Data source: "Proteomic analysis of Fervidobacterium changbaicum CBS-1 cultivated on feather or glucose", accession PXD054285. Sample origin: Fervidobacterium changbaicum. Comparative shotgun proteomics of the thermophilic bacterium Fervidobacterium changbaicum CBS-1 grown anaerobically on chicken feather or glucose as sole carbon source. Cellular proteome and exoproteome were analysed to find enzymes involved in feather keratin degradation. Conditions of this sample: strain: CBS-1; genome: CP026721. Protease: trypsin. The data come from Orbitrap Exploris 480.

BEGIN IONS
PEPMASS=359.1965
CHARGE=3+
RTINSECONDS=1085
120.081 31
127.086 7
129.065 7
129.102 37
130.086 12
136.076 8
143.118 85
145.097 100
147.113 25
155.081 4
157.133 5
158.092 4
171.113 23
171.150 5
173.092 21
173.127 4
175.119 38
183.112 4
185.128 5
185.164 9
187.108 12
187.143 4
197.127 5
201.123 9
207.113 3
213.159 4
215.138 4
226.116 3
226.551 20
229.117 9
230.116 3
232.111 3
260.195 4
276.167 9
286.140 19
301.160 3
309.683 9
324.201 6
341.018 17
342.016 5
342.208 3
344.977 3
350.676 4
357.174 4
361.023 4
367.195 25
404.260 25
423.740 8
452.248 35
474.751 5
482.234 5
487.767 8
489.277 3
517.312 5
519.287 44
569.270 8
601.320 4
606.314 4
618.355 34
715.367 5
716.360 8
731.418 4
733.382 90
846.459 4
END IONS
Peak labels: [(175.119, "y1 +R"), (276.167, "y2 +T"), (404.260, "y3 +K"), (519.287, "y4 +D"), (618.355, "y5 +V"), (309.683, "y5²⁺"), (733.382, "y6 +D"), (367.195, "y6²⁺"), (846.459, "y7 +I"), (423.740, "y7²⁺"), (452.248, "y8²⁺ +G"), (487.767, "y9²⁺ +A"), (173.092, "b2 +TA"), (230.116, "b3 +G"), (158.092, "y1-NH3"), (715.367, "y6-H2O"), (716.360, "y6-NH3"), (155.081, "b2-H2O"), (145.097, "a2"), (129.065, "int(AG)"), (143.118, "int(GI-CO)"), (171.113, "int(GI)"), (201.123, "int(ID-CO)"), (229.117, "int(ID)"), (286.140, "int(GID)"), (357.174, "int(AGID)")]
Shortlist:
#1 TAGIDVDKTR [0.99]
Modifications: none
Calculated mass: 1074.5669 Da
Precursor mass error: +0.7 ppm
Source protein: ABC transporter permease (CBS1_05980, A0ABX5QT86)
Protein positions: 234-243
Organism: Fervidobacterium changbaicum
Observed mass: 1074.568 Da
Residues whose order the peaks leave open: none